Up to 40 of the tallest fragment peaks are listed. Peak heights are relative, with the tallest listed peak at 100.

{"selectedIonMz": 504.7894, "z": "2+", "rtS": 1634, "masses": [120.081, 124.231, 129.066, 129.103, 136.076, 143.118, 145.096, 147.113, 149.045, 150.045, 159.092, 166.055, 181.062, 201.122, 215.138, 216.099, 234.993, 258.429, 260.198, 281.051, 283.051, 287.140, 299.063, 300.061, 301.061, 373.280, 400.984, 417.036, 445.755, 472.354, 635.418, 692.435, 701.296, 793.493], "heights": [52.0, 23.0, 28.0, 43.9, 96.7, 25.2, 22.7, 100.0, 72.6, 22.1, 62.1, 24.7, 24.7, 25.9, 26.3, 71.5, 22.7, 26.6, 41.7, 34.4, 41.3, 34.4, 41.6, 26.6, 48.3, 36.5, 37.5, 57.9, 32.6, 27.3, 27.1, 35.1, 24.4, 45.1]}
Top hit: TNTGYVIIK
Estimated probability: 99%
Mods: none
Calculated mass: 1007.5651 Da
Precursor mass error: -0.9 ppm
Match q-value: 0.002
From protein: Cadherin-17 (CDH17, Q12864)
Position in protein: 508-516
Organism: Homo sapiens
Specificity: one end was not made by the enzyme
Residues the ladder does not order: T1-N2
Matched peaks: {"y1": 147.113, "immonium Y": 136.076, "b2": 216.099, "y7": 793.493, "y1-H2O": 129.103, "y2": 260.198, "y3": 373.280, "y6": 692.435, "y8-NH3++": 445.755, "y4": 472.354, "y5": 635.418}

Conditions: Sample from Homo sapiens. The digesting enzyme was trypsin. Data were collected with HCD fragmentation on Orbitrap Exploris 480.